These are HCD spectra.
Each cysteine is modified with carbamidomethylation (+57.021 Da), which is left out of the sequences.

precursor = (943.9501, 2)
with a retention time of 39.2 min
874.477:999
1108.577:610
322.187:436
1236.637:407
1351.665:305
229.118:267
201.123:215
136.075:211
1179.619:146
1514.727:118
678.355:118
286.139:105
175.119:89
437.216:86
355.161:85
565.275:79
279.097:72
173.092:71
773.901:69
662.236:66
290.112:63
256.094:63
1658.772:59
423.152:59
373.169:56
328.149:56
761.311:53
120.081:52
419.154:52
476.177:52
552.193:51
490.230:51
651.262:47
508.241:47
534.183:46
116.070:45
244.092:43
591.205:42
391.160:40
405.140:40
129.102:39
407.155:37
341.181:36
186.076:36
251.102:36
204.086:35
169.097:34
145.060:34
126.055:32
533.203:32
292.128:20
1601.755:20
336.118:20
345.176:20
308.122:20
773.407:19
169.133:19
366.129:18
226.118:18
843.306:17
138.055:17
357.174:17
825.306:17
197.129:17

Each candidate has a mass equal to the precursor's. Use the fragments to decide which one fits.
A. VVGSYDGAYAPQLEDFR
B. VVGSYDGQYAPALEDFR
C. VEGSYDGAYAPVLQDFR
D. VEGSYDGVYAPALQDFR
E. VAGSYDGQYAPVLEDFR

C, peptide VEGSYDGAYAPVLQDFR. Counting the matched b and y ions gives 3 for A, 3 for B, 17 for C, 15 for D and 3 for E.

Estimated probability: 0.99
Fragment matches: {"175.119": "y1", "322.187": "y2", "437.216": "y3", "565.275": "y4", "678.355": "y5", "874.477": "y7", "1108.577": "y9", "1179.619": "y10", "1236.637": "y11", "1351.665": "y12", "1514.727": "y13", "1601.755": "y14", "1658.772": "y15", "229.118": "b2", "286.139": "b3", "373.169": "b4", "651.262": "b6", "355.161": "b4-H2O", "761.311": "b8-H2O", "201.123": "a2", "345.176": "a4", "145.060": "int. GS", "169.097": "int. AP", "169.133": "int. PV-CO", "197.129": "int. PV", "244.092": "int. QD", "251.102": "int. SY", "279.097": "int. YD", "290.112": "int. GSY-H2O", "292.128": "int. GAY", "308.122": "int. GSY", "336.118": "int. YDG", "357.174": "int. LQD", "366.129": "int. SYD", "391.160": "int. QDF", "407.155": "int. YDGA", "423.152": "int. GSYD", "120.081": "Imm-F", "136.075": "Imm-Y"}